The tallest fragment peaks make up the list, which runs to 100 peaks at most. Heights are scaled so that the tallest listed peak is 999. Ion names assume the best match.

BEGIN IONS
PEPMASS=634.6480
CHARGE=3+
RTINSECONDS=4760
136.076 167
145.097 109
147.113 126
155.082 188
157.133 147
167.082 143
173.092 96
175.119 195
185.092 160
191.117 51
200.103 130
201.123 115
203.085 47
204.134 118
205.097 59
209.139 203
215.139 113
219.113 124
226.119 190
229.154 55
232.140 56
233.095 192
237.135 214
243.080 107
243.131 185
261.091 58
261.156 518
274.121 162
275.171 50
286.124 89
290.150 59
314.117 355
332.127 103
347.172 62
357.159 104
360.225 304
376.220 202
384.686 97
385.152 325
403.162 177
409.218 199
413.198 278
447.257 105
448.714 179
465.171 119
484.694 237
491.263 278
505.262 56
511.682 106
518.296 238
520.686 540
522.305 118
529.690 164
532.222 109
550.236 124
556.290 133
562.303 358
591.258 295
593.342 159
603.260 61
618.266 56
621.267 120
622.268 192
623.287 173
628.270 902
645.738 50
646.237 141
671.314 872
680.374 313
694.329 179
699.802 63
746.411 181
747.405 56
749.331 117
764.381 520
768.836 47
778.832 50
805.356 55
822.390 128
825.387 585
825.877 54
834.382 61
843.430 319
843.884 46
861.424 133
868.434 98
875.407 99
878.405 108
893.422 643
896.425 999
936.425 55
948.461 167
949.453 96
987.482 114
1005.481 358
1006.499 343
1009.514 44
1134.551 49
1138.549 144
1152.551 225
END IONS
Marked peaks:
- y(1), 147.113
- y(2), 204.134
- y(3), 261.156
- y(4), 360.225
- y(5), 491.263
- y(6), 562.303
- y(8), 764.381
- y(9), 893.422
- y(10), 1006.499
- y(12), 1134.551
- b(2), 237.135
- b(4), 409.218
- b(5), 556.290
- b(6), 671.314
- b(7)++, 384.686
- b(8), 825.387
- b(8)++, 413.198
- b(9), 896.425
- b(9)++, 448.714
- b(10), 1009.514
- b(10)++, 505.262
- b(11), 1138.549
- b(18)++, 878.405
- y(9)-H2O, 875.407
- a(2), 209.139
- a(9), 868.434
- internal PGA, 226.119
- internal MAA, 274.121
- internal EMA-H2O, 314.117
- internal EMA, 332.127
- internal EMAA, 403.162
Proposed peptide: HVTAFDPGAIEMAAMVGGK - confident, 99%
Calculated monoisotopic mass: 1900.9175 Da
Share of listed intensity explained: 46%
Backbone bonds with an ion: 15 of 18
Protein match: 1,4-alpha-glucan branching enzyme GlgB (glgB, A1BAE8)
Organism: Paracoccus denitrificans
Neutral mass: 1900.922 Da
Residues the ladder does not order: H1-V2, T3-A4, M12-A13

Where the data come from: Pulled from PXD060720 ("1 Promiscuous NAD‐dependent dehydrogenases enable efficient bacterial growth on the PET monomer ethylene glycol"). The sample is from Paracoccus denitrificans SD1. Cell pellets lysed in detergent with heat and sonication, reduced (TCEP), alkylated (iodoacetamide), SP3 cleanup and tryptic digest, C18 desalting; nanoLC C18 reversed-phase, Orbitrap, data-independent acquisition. The sample: material: cells. Proteins were proteolysed with trypsin. Which instrument and fragmentation? Orbitrap Exploris 480 and HCD.